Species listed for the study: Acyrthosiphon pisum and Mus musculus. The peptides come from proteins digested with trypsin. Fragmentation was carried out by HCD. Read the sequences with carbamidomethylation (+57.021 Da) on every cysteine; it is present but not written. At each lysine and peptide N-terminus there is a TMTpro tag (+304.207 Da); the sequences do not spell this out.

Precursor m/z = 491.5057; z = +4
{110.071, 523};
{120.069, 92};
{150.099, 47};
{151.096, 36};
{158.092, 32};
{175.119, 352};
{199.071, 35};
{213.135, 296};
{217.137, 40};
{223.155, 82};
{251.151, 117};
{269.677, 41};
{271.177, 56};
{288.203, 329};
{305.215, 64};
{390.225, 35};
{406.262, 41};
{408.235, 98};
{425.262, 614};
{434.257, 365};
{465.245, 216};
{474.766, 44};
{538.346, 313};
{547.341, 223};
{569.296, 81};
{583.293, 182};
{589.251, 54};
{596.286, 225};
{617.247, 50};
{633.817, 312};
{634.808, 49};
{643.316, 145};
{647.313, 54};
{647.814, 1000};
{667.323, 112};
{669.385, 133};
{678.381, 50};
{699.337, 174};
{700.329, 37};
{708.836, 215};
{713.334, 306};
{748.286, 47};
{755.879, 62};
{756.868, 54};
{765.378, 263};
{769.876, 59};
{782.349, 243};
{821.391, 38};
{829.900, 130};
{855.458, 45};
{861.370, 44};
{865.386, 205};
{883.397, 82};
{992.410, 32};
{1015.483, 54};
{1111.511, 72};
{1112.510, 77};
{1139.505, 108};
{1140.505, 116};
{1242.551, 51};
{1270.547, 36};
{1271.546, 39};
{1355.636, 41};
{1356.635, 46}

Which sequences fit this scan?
{"ELMNRCGEMLHIR": "almost certain"}

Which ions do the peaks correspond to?
b8++ 647.814, y3 425.262, imm(H) 110.071, b1 434.257, y1 175.119, y2 288.203, y4 538.346, b9++ 713.334, y3++ 213.135, y12++ 765.378, b2 547.341, y11++ 708.836, b7++ 583.293, y10++ 643.316, y5 669.385, b11-NH3++ 829.900, internal LH 251.151, y3-NH3 408.235, internal LH-CO 223.155, cleaved tag 305.215, b10++ 769.876, y2-NH3 271.177, y12-NH3++ 756.868, y8 1015.483, b3 678.381, y10-NH3++ 634.808, y7 855.458, b5++ 474.766, y4++ 269.677, a1 406.262, y11-NH3++ 700.329, y1-NH3 158.092

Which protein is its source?
Aquaporin-3 (Aqp3, Q8R2N1, Mus musculus), residues 6 to 18.

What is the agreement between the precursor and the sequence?
m/z (calc) = 491.5053; error = +0.7 ppm.